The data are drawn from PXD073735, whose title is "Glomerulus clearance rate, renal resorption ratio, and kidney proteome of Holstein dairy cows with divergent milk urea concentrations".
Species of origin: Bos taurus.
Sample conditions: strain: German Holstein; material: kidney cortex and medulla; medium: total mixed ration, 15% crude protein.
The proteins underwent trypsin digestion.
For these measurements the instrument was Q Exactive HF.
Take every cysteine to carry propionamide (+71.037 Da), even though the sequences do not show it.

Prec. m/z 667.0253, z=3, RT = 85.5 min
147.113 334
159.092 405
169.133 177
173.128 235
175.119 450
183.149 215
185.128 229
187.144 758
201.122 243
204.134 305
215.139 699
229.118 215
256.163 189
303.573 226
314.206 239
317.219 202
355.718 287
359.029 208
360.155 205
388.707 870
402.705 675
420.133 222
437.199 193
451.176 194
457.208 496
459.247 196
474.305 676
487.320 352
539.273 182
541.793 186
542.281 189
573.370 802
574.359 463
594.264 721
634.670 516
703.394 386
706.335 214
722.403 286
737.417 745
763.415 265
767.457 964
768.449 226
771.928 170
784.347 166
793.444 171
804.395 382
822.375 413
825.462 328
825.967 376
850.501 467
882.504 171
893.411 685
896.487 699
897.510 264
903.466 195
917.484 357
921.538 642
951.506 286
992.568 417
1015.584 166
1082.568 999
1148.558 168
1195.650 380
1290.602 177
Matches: {"PPFDHPLIWEGHVSLVR": "almost certain, 99%"}
Modified residues: none | Monoisotopic mass: 1998.0476 Da | Error: +3.3 ppm | Explained intensity: 46% | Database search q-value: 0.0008 | Protein: L-serine deaminase (SDSL, A5PKH5) | Residues: 140-156 | Order not fixed by the main ion series: P2-D4, P6-L7, S14-V16
Labelled peaks: 159.092 = imm. W | 173.128 = internal SL-28 | 175.119 = y1 | 201.122 = internal SL | 355.718 = y6(2+) | 360.155 = internal PFD | 402.705 = b7(2+) | 457.208 = b4 | 459.247 = b8(2+) | 474.305 = y4 | 541.793 = y9(2+) | 573.370 = y5 | 594.264 = b5 | 634.670 = y16(3+) | 703.394 = y12(2+) | 763.415 = y13-17(2+) | 767.457 = y7 | 771.928 = y13(2+) | 804.395 = b7 | 896.487 = y8 | 917.484 = b8 | 951.506 = y16(2+) | 1082.568 = y9 | 1195.650 = y10